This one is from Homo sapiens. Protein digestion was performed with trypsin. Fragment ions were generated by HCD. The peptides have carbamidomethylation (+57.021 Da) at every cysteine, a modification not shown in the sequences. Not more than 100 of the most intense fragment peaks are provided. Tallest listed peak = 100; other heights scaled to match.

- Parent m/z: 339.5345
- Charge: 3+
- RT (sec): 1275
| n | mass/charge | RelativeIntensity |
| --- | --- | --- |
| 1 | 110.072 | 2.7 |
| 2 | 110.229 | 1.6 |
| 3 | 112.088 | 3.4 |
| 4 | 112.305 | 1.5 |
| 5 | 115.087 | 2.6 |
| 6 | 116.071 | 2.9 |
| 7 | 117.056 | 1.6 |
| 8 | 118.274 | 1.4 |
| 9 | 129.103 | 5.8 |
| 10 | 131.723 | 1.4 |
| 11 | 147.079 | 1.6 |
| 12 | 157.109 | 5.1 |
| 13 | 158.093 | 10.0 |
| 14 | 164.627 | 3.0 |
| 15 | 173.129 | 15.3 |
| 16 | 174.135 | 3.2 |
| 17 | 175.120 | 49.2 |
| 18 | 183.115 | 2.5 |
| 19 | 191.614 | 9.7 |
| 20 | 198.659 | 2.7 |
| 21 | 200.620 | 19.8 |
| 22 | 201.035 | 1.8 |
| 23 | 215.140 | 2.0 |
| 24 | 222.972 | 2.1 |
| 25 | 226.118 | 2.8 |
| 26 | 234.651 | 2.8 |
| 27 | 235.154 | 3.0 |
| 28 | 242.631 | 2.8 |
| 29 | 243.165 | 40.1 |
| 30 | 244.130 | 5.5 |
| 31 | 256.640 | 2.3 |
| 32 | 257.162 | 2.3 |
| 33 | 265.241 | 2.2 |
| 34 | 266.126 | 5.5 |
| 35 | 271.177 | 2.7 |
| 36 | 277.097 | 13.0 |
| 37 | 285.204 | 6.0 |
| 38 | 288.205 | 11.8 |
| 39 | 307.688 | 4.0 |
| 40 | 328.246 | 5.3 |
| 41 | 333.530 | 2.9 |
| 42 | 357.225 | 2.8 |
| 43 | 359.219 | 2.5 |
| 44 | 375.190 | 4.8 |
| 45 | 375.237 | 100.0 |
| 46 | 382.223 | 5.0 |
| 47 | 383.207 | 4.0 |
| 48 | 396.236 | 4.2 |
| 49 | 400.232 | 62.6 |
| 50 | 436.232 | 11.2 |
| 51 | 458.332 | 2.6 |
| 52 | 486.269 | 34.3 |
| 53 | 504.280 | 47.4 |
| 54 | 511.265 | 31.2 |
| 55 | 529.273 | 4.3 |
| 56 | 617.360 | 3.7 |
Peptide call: RKDIESIR (near certain, 99%)
Modifications: none; Neutral mass: 1015.582 Da; Residues whose order the peaks leave open: R1-K2
Peak assignments: 175.120 = y1 +R, 288.205 = y2 +I, 375.237 = y3 +S, 504.280 = y4 +E, 617.360 = y5 +I, 285.204 = b2 +RK, 400.232 = b3 +D, 200.620 = b3^2+, 257.162 = b4^2+ +I, 157.109 = y1-H2O, 158.093 = y1-NH3, 271.177 = y2-NH3, 357.225 = y3-H2O, 486.269 = y4-H2O, 244.130 = y4-NH3^2+, 382.223 = b3-H2O, 383.207 = b3-NH3, 191.614 = b3-H2O^2+, 333.530 = precursor-H2O^3+, 112.088 = imm(R-NH3)